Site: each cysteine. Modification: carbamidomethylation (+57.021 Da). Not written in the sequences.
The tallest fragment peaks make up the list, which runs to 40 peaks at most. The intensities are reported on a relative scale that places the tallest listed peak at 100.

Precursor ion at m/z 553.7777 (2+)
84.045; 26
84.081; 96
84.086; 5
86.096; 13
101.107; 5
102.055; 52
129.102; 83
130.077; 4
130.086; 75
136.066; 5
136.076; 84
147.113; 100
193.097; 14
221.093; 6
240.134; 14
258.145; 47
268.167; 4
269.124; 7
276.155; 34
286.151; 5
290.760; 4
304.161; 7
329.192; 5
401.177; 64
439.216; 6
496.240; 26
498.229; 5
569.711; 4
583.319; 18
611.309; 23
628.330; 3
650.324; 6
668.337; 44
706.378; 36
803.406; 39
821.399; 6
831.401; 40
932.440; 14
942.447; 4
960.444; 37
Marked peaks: imm E-H2O = 84.045 | imm K-NH3 = 84.081 | imm L/I = 86.096 | imm K = 101.107 | a1 = 102.055 | y1-H2O = 129.102 | y1-NH3 = 130.086 | imm Y = 136.076 | y1 = 147.113 | int. GY-CO = 193.097 | int. GY = 221.093 | y2-H2O = 258.145 | int. PIG = 268.167 | b2-NH3 = 269.124 | y2 = 276.155 | b2 = 286.151 | b3 = 401.177 | y3 = 439.216 | y4 = 496.240 | b4 = 498.229 | a5 = 583.319 | b5 = 611.309 | b6-H2O = 650.324 | b6 = 668.337 | y6 = 706.378 | a7 = 803.406 | y7 = 821.399 | b7 = 831.401 | b8 = 960.444
Leading candidate: ERDPIGYEK, high, 99%
Elemental formula: C48H75N13O17; Error: +0.4 ppm; Backbone bonds with an ion: 7 of 8; Measured neutral mass: 1105.541 Da; Residues whose order the peaks leave open: E1-R2

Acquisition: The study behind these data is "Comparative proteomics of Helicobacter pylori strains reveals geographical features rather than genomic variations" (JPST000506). Sample conditions: organism: Helicobacter pylori. The proteins had been digested by trypsin.